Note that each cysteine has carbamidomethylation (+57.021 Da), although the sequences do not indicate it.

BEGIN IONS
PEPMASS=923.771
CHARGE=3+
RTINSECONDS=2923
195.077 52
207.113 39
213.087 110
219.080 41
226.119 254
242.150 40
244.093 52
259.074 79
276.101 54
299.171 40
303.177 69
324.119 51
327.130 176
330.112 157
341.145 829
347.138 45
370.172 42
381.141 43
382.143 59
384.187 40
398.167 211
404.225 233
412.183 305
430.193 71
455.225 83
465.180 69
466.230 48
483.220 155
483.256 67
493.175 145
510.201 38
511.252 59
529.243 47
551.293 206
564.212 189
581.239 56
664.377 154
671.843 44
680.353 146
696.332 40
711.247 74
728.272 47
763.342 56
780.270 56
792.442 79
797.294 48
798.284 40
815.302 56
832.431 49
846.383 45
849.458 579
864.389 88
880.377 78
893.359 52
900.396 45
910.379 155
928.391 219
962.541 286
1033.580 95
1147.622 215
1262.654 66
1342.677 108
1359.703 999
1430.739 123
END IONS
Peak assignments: 1359.703 -> y12+; 341.145 -> PQD internal; 849.458 -> y7+; 412.183 -> PQDA internal; 962.541 -> y8+; 226.119 -> PQ internal; 404.225 -> y3+; 928.391 -> b8+; 1147.622 -> y10+; 398.167 -> APDN internal; 551.293 -> y4+; 564.212 -> b5-NH3+; 327.130 -> PDN internal; 330.112 -> b3-NH3+; 483.220 -> PQDAA internal; 910.379 -> b8-H2O+; 664.377 -> y5+; 680.353 -> y12++; 493.175 -> b4-NH3+; 1430.739 -> y13+; 213.087 -> PD internal; 1342.677 -> y12-NH3+; 1033.580 -> y9+; 864.389 -> b8-CH4SO+; 259.074 -> b2-NH3+; 792.442 -> y6+; 711.247 -> b6-NH3+; 303.177 -> y2+; 1262.654 -> y11+; 382.143 -> M[Oxidation]AY internal; 511.252 -> PDNAL internal; 581.239 -> b5+; 815.302 -> b7+; 276.101 -> b2+; 244.093 -> QD internal; 832.431 -> y7-NH3+; 797.294 -> b7-H2O+; 728.272 -> b6+; 347.138 -> b3+; 900.396 -> a8+; 671.843 -> y12-NH3++; 219.080 -> M[Oxidation]A internal; 299.171 -> NAL internal; 242.150 -> QL internal; 798.284 -> b7-NH3+; 510.201 -> b4+
Sequences that fit:
* QM[Oxidation]AYAM[Oxidation]SLPQDAAPDNALGQLFTQR: near certain, 99%
Molecular formula: C118H185N33O40S2; Theoretical neutral mass: 2768.2898 Da; Intensity explained: 88%; Protein match: Lipoprotein (VSAL_I1975, B6EH78); Location: 179-203; Order not fixed by the main ion series: Q1-M2, P9-A12, Q24-R25

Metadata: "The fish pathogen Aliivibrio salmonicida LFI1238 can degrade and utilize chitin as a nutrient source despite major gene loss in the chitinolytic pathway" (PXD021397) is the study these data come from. organism=Aliivibrio salmonicida LFI1238. Cultures in minimal medium with 1% beta-chitin harvested at mid-exponential phase; supernatant, pellet and chitin-bound fractions; BugBuster lysis, TCA precipitation, short SDS-gel cleanup, in-gel trypsin digestion, C18 ZipTip; label-free LC-MS/MS on Q Exactive. Conditions of this sample: strain: LFI1238; medium: minimal medium with 1% beta-chitin as sole carbon source; time: mid-exponential phase. The protein sample was treated with trypsin for digestion. The instrument in this experiment was Q Exactive; ions were fragmented by HCD.